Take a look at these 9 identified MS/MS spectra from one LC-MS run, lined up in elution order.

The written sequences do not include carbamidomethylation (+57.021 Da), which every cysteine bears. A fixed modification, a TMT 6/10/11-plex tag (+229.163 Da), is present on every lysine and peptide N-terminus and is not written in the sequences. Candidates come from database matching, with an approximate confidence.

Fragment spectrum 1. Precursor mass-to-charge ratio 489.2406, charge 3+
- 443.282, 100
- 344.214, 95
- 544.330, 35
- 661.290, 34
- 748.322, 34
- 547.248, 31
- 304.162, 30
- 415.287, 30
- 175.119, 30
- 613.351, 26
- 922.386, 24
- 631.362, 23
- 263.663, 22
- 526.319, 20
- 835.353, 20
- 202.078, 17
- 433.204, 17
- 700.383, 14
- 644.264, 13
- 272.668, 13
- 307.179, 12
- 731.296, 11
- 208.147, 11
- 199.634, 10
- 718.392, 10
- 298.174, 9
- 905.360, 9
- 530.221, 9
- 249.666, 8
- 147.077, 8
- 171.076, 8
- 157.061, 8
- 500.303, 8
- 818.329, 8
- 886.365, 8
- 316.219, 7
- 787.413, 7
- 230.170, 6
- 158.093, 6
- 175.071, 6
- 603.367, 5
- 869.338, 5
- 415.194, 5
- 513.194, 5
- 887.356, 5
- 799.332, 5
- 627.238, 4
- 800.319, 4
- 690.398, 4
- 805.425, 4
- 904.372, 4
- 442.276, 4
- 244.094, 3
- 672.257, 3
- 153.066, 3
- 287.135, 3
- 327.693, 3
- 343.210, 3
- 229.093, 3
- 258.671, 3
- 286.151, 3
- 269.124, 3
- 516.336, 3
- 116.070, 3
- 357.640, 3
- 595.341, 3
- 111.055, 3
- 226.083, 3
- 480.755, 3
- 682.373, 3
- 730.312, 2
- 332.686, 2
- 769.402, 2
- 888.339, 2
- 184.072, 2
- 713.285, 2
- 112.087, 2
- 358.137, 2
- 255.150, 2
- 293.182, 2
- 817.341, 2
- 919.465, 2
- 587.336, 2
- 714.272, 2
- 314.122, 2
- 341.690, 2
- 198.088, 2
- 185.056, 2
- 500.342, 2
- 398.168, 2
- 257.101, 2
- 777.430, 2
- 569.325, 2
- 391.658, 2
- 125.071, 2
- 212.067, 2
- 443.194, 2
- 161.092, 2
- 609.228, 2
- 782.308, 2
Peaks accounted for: 175.119 -> y(1) +R, 304.162 -> y(2) +E, 433.204 -> y(3) +E, 547.248 -> y(4) +N, 661.290 -> y(5) +N, 748.322 -> y(6) +S, 835.353 -> y(7) +S, 922.386 -> y(8) +S, 344.214 -> b(1) +N, 443.282 -> b(2) +V, 544.330 -> b(3) +T, 631.362 -> b(4) +S, 718.392 -> b(5) +S, 805.425 -> b(6) +S, 919.465 -> b(7) +N, 158.093 -> y(1)-17, 286.151 -> y(2)-18, 287.135 -> y(2)-17, 415.194 -> y(3)-18, 530.221 -> y(4)-17, 644.264 -> y(5)-17, 730.312 -> y(6)-18, 731.296 -> y(6)-17, 817.341 -> y(7)-18, 818.329 -> y(7)-17, 904.372 -> y(8)-18, 905.360 -> y(8)-17, 526.319 -> b(3)-18, 613.351 -> b(4)-18, 700.383 -> b(5)-18, 787.413 -> b(6)-18, 316.219 -> a(1), 415.287 -> a(2), 516.336 -> a(3), 603.367 -> a(4), 690.398 -> a(5), 777.430 -> a(6), 147.077 -> internal SS-28, 157.061 -> internal SS-18, 175.071 -> internal SS, 226.083 -> internal NE-18, 229.093 -> internal NN, 244.094 -> internal NE, 358.137 -> internal NNE, 112.087 -> imm(R-17), 230.170 -> intact tag
Leading candidate: NVTSSSNNEER
Reliability: almost certain
Runners-up: none found
Mods: only the fixed ones; Chemical formula: C54[13C]4H97N18[15N]O25; Bonds covered: 10 of 10; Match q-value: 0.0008; Protein: Small ribosomal subunit protein bS1 (EU348_08640, A0A411DLT2)

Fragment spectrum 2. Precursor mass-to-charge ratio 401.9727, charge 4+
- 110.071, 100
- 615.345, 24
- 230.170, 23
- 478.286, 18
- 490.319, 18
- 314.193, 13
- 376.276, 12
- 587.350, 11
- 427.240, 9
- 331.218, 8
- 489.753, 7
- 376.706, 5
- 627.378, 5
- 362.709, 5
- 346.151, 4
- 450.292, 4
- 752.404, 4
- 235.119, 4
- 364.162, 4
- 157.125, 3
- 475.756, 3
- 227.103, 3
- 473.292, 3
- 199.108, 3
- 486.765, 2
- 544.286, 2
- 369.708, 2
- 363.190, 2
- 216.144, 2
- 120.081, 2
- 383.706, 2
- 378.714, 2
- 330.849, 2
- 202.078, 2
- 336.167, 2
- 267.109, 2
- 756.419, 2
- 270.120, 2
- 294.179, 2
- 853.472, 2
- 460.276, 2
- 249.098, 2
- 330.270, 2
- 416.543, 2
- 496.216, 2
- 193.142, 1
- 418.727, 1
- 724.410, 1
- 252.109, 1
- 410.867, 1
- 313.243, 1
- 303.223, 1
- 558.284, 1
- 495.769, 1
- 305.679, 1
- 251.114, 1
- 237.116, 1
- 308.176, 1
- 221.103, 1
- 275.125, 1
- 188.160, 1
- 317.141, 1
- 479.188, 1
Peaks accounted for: 376.276 -> y(1) +K, 490.319 -> y(2) +N, 627.378 -> y(3) +H, 314.193 -> y(3)^2, 756.419 -> y(4) +E, 378.714 -> y(4)^2, 853.472 -> y(5) +P, 427.240 -> y(5)^2, 495.769 -> y(6)^2 +H, 330.849 -> y(6)^3, 331.218 -> b(1) +T, 478.286 -> b(2) +F, 615.345 -> b(3) +H, 308.176 -> b(3)^2, 752.404 -> b(4) +H, 376.706 -> b(4)^2, 489.753 -> b(6)^2 +PE, 558.284 -> b(7)^2 +H, 473.292 -> y(2)-17, 305.679 -> y(3)-17^2, 369.708 -> y(4)-18^2, 418.727 -> y(5)-17^2, 486.765 -> y(6)-18^2, 460.276 -> b(2)-18, 303.223 -> a(1), 450.292 -> a(2), 587.350 -> a(3), 724.410 -> a(4), 199.108 -> internal PE-28, 227.103 -> internal PE, 235.119 -> internal HP, 249.098 -> internal EH-18, 252.109 -> internal HN, 267.109 -> internal EH, 275.125 -> internal HH, 346.151 -> internal HPE-18, 364.162 -> internal HPE, 110.071 -> imm(H), 120.081 -> imm(F), 230.170 -> intact tag
Leading candidate: TFHHPEHNK
Reliability: almost certain
Runners-up: none found
Mods: only the fixed ones; Chemical formula: C67[13C]8H111N19[15N]2O18; Bonds covered: 8 of 8; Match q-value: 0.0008

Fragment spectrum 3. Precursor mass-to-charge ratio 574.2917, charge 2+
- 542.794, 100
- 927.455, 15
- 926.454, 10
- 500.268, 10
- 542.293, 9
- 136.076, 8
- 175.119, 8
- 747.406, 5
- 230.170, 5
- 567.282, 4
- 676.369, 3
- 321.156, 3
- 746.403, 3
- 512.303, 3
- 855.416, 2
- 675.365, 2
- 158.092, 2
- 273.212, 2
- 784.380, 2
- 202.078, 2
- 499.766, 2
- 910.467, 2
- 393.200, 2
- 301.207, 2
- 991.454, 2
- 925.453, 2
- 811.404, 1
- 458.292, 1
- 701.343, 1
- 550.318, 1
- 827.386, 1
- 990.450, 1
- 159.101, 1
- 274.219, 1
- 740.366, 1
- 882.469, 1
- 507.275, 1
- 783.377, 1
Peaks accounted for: 175.119 -> y(1) +R, 301.207 -> b(1) +A, 158.092 -> y(1)-17, 321.156 -> y(2)-17, 783.377 -> y(6)-64, 512.303 -> b(3)-64, 675.365 -> b(4)-64, 746.403 -> b(5)-64, 273.212 -> a(1), 542.293 -> precursor-64^2, 136.076 -> imm(Y), 230.170 -> intact tag
Leading candidate: AM[Oxidation]QYAYR
Reliability: highly likely
Runners-up: none found
Mods: oxidation on M2; Chemical formula: C48[13C]4H79N12[15N]O14S; Bonds covered: 2 of 6; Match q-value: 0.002

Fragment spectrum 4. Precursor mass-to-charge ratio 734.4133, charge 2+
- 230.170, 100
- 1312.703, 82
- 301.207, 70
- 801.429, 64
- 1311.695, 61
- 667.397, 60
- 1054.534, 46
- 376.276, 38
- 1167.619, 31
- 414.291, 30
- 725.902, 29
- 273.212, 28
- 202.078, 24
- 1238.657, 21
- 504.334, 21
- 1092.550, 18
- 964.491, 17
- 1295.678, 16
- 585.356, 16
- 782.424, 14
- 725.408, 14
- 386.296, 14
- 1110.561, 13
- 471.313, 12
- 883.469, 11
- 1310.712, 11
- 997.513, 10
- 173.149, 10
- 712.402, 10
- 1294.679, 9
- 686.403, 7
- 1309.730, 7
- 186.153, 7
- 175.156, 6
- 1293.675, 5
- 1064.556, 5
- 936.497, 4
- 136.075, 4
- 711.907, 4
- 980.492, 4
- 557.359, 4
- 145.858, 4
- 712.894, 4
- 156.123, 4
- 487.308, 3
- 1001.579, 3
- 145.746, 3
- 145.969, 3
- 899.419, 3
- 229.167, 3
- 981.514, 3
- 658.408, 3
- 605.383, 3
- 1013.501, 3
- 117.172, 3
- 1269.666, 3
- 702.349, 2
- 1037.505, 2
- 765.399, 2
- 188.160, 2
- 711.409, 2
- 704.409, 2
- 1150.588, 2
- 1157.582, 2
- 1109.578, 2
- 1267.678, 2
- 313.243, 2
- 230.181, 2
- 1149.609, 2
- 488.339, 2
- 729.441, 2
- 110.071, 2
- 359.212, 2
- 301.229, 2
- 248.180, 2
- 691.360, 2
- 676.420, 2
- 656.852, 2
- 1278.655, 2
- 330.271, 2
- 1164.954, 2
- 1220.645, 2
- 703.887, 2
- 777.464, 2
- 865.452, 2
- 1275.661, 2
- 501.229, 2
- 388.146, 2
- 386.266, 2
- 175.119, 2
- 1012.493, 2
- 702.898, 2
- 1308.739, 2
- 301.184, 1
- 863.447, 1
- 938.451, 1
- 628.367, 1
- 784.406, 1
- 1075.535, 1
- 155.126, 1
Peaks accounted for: 376.276 -> y(1) +K, 504.334 -> y(2) +Q, 667.397 -> y(3) +Y, 782.424 -> y(4) +D, 883.469 -> y(5) +T, 997.513 -> y(6) +N, 1054.534 -> y(7) +G, 1167.619 -> y(8) +I, 301.207 -> b(1) +A, 414.291 -> b(2) +I, 471.313 -> b(3) +G, 585.356 -> b(4) +N, 686.403 -> b(5) +T, 801.429 -> b(6) +D, 964.491 -> b(7) +Y, 1092.550 -> b(8) +Q, 487.308 -> y(2)-17, 765.399 -> y(4)-17, 980.492 -> y(6)-17, 1037.505 -> y(7)-17, 1149.609 -> y(8)-18, 1150.588 -> y(8)-17, 784.406 -> b(6)-17, 273.212 -> a(1), 386.296 -> a(2), 557.359 -> a(4), 658.408 -> a(5), 936.497 -> a(7), 1064.556 -> a(8), 725.408 -> precursor-18^2, 725.902 -> precursor-17^2, 388.146 -> internal GNTD, 136.075 -> imm(Y), 230.170 -> intact tag
Leading candidate: AIGNTDYQK
Reliability: almost certain
Runners-up: none found
Mods: only the fixed ones; Chemical formula: C59[13C]8H108N14[15N]2O20; Bonds covered: 8 of 8; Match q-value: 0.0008

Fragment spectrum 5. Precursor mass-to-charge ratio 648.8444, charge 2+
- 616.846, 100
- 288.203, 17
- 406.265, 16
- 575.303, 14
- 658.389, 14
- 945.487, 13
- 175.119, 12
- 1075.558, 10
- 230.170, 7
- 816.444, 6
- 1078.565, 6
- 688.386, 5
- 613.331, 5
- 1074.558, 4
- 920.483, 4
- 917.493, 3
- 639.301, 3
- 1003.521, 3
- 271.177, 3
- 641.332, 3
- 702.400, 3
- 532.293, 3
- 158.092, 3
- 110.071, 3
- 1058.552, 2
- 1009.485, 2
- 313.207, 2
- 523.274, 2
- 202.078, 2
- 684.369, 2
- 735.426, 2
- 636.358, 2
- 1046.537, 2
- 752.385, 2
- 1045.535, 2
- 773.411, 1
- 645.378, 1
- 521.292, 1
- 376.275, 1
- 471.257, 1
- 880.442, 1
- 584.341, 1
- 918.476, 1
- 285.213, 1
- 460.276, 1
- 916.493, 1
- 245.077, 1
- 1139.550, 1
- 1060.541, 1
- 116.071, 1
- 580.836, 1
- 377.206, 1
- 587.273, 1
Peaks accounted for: 175.119 -> y(1) +R, 288.203 -> y(2) +I, 658.389 -> y(5) +IQE, 773.411 -> y(6) +D, 920.483 -> y(7) +F, 377.206 -> b(1) +M[Oxidation], 639.301 -> b(3) +FD, 752.385 -> b(4) +I, 880.442 -> b(5) +Q, 1009.485 -> b(6) +E, 158.092 -> y(1)-17, 271.177 -> y(2)-17, 460.276 -> b(2)-64, 575.303 -> b(3)-64, 688.386 -> b(4)-64, 816.444 -> b(5)-64, 945.487 -> b(6)-64, 616.846 -> precursor-64^2, 230.170 -> intact tag
Leading candidate: M[Oxidation]FDIQEIR
Reliability: almost certain
Runners-up: none found
Mods: oxidation on M1; Chemical formula: C54[13C]4H94N13[15N]O17S; Bonds covered: 7 of 7; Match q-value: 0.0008

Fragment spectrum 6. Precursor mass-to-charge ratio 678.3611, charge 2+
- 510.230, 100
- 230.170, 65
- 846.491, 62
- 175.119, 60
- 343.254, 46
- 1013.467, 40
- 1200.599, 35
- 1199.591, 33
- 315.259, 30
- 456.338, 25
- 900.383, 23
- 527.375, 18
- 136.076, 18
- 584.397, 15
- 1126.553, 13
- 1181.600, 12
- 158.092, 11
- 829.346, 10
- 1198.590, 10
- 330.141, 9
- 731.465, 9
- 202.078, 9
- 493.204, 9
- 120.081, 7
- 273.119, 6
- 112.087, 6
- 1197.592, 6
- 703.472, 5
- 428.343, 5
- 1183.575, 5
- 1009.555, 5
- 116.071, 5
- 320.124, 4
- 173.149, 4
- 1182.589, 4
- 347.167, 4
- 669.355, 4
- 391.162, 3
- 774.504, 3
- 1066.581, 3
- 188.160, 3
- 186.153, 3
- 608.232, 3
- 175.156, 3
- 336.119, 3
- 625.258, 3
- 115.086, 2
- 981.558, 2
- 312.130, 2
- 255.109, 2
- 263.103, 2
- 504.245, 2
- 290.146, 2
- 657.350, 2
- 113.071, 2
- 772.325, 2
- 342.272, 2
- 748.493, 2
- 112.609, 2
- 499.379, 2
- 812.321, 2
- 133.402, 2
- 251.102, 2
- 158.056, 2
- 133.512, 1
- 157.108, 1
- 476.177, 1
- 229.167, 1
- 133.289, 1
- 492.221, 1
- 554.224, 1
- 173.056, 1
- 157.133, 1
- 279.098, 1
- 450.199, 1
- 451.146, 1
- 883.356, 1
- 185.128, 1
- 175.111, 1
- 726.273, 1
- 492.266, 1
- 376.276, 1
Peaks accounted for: 175.119 -> y(1) +R, 290.146 -> y(2) +D, 347.167 -> y(3) +G, 510.230 -> y(4) +Y, 625.258 -> y(5) +D, 772.325 -> y(6) +F, 829.346 -> y(7) +G, 900.383 -> y(8) +A, 1013.467 -> y(9) +I, 343.254 -> b(1) +I, 456.338 -> b(2) +I, 527.375 -> b(3) +A, 584.397 -> b(4) +G, 731.465 -> b(5) +F, 846.491 -> b(6) +D, 1009.555 -> b(7) +Y, 1066.581 -> b(8) +G, 1181.600 -> b(9) +D, 157.108 -> y(1)-18, 158.092 -> y(1)-17, 273.119 -> y(2)-17, 330.141 -> y(3)-17, 492.221 -> y(4)-18, 493.204 -> y(4)-17, 608.232 -> y(5)-17, 812.321 -> y(7)-17, 883.356 -> y(8)-17, 315.259 -> a(1), 428.343 -> a(2), 499.379 -> a(3), 703.472 -> a(5), 981.558 -> a(7), 669.355 -> precursor-18^2, 157.133 -> internal IA-28, 173.056 -> internal GD, 185.128 -> internal IA, 251.102 -> internal DY-28, 263.103 -> internal FD, 279.098 -> internal DY, 320.124 -> internal GFD, 336.119 -> internal DYG, 391.162 -> internal AGFD, 451.146 -> internal DYGD, 112.087 -> imm(R-17), 120.081 -> imm(F), 136.076 -> imm(Y), 230.170 -> intact tag
Leading candidate: IIAGFDYGDR
Reliability: almost certain
Runners-up: none found
Mods: only the fixed ones; Chemical formula: C59[13C]4H95N14[15N]O18; Bonds covered: 9 of 9; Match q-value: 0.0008; Protein: TonB-dependent siderophore receptor (EU348_19685, A0A411DSC4)

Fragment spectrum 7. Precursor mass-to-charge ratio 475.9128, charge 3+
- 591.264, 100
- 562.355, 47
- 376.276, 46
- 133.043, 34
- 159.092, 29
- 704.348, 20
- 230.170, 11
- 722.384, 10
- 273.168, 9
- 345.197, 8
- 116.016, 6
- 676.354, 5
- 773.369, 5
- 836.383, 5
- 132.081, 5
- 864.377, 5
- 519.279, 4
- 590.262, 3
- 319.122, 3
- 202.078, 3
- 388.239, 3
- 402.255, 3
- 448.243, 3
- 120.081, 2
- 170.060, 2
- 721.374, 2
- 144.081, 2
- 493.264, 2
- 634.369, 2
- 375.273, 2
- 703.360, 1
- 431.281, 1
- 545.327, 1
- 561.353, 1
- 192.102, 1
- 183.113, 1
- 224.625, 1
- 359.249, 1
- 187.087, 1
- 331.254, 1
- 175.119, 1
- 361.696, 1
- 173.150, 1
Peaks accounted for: 376.276 -> y(1) +K, 562.355 -> y(2) +W, 722.384 -> y(3) +C, 361.696 -> y(3)^2, 345.197 -> b(1) +D, 591.264 -> b(3) +MD, 704.348 -> b(4) +L, 864.377 -> b(5) +C, 359.249 -> y(1)-17, 545.327 -> y(2)-17, 273.168 -> y(2)-17^2, 448.243 -> a(2), 676.354 -> a(4), 836.383 -> a(5), 133.043 -> imm(C(cam)), 159.092 -> imm(W), 230.170 -> intact tag
Leading candidate: DMDLCWK
Reliability: highly likely
Runners-up: none found
Mods: only the fixed ones; Chemical formula: C57[13C]8H102N12[15N]2O17S2; Bonds covered: 5 of 6; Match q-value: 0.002

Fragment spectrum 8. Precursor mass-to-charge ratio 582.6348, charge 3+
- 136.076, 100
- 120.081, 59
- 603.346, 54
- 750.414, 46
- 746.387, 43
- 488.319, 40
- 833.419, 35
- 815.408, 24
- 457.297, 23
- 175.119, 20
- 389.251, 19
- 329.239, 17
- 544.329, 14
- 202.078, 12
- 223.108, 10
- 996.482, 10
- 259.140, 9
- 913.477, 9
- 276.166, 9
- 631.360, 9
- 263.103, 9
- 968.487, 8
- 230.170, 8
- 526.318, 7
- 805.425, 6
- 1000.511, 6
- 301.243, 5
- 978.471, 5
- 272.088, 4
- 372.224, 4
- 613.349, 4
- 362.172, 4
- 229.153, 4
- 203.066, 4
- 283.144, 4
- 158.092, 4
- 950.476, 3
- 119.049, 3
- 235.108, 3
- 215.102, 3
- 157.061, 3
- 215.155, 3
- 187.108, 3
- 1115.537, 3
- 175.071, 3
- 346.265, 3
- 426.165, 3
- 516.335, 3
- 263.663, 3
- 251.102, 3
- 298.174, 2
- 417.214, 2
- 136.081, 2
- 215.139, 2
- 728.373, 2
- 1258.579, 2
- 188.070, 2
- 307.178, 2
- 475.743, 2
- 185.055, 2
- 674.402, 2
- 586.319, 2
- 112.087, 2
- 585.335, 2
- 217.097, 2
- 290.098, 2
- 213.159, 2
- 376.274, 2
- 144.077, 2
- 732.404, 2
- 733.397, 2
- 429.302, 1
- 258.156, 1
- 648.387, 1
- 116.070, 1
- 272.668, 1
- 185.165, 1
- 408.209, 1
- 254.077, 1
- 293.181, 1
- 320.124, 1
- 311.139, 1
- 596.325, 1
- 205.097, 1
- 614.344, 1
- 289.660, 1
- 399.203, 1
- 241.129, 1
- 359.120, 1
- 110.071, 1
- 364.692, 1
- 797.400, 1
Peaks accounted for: 175.119 -> y(1) +R, 276.166 -> y(2) +T, 389.251 -> y(3) +L, 488.319 -> y(4) +V, 603.346 -> y(5) +D, 750.414 -> y(6) +F, 913.477 -> y(7) +Y, 1000.511 -> y(8) +S, 1115.537 -> y(9) +D, 329.239 -> b(1) +V, 457.297 -> b(2) +Q, 544.329 -> b(3) +S, 631.360 -> b(4) +S, 746.387 -> b(5) +D, 833.419 -> b(6) +S, 996.482 -> b(7) +Y, 1258.579 -> b(9) +FD, 158.092 -> y(1)-17, 258.156 -> y(2)-18, 259.140 -> y(2)-17, 372.224 -> y(3)-17, 585.335 -> y(5)-18, 586.319 -> y(5)-17, 732.404 -> y(6)-18, 526.318 -> b(3)-18, 613.349 -> b(4)-18, 728.373 -> b(5)-18, 815.408 -> b(6)-18, 978.471 -> b(7)-18, 301.243 -> a(1), 429.302 -> a(2), 516.335 -> a(3), 805.425 -> a(6), 968.487 -> a(7), 157.061 -> internal SS-18, 175.071 -> internal SS, 185.055 -> internal SD-18, 185.165 -> internal VL-28, 187.108 -> internal DV-28, 203.066 -> internal SD, 213.159 -> internal VL, 215.102 -> internal DV, 215.139 -> internal LT, 223.108 -> internal SY-28, 235.108 -> internal FD-28, 251.102 -> internal SY, 263.103 -> internal FD, 272.088 -> internal SSD-18, 283.144 -> internal YF-28, 290.098 -> internal SSD, 311.139 -> internal YF, 362.172 -> internal FDV, 426.165 -> internal YFD, 112.087 -> imm(R-17), 120.081 -> imm(F), 136.076 -> imm(Y), 230.170 -> intact tag
Leading candidate: VQSSDSYFDVLTR
Reliability: almost certain
Runners-up: none found
Mods: only the fixed ones; Chemical formula: C74[13C]4H121N18[15N]O26; Bonds covered: 12 of 12; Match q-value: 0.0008

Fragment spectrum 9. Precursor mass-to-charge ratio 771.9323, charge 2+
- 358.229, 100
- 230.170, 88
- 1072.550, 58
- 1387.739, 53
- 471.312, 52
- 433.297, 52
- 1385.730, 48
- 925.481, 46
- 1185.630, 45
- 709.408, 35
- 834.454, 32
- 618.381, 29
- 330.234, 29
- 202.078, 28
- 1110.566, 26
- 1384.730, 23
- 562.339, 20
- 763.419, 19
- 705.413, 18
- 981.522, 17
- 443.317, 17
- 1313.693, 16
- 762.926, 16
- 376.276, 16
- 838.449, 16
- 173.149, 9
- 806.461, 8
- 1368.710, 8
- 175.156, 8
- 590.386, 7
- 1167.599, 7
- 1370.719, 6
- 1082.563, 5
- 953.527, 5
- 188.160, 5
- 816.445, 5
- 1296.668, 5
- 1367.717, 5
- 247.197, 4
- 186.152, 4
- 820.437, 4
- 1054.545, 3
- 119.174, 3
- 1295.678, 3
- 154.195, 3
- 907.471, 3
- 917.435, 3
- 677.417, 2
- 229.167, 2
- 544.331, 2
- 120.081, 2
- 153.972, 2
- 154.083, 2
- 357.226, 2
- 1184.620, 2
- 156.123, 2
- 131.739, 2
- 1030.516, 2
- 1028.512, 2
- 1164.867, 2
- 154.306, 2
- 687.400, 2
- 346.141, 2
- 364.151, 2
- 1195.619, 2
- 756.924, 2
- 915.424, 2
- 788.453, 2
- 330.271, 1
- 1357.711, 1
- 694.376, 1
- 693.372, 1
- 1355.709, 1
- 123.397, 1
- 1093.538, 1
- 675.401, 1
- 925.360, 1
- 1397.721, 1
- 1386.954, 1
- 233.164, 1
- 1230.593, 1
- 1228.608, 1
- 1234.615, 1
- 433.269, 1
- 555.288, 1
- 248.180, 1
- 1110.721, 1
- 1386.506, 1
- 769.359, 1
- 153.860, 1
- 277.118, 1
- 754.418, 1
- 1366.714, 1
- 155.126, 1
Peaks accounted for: 376.276 -> y(1) +K, 433.297 -> y(2) +G, 562.339 -> y(3) +E, 709.408 -> y(4) +F, 838.449 -> y(5) +E, 925.481 -> y(6) +S, 1072.550 -> y(7) +F, 1185.630 -> y(8) +I, 358.229 -> b(1) +Q, 471.312 -> b(2) +I, 618.381 -> b(3) +F, 705.413 -> b(4) +S, 834.454 -> b(5) +E, 981.522 -> b(6) +F, 1110.566 -> b(7) +E, 544.331 -> y(3)-18, 820.437 -> y(5)-18, 907.471 -> y(6)-18, 1054.545 -> y(7)-18, 687.400 -> b(4)-18, 816.445 -> b(5)-18, 1093.538 -> b(7)-17, 330.234 -> a(1), 443.317 -> a(2), 590.386 -> a(3), 677.417 -> a(4), 806.461 -> a(5), 953.527 -> a(6), 762.926 -> precursor-18^2, 763.419 -> precursor-17^2, 277.118 -> internal EF, 346.141 -> internal FSE-18, 364.151 -> internal FSE, 120.081 -> imm(F), 230.170 -> intact tag
Leading candidate: QIFSEFEGK
Reliability: almost certain
Runners-up: none found
Mods: only the fixed ones; Chemical formula: C66[13C]8H113N13[15N]2O20; Bonds covered: 8 of 8; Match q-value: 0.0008

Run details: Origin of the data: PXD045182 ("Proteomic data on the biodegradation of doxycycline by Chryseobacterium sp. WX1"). Sample: Chryseobacterium sp. P567. Sample details: strain: WX1; material: cells; time: 24 h; medium: doxycycline degradation medium. The proteins had been digested by trypsin. Acquired on Orbitrap Exploris 480 with HCD.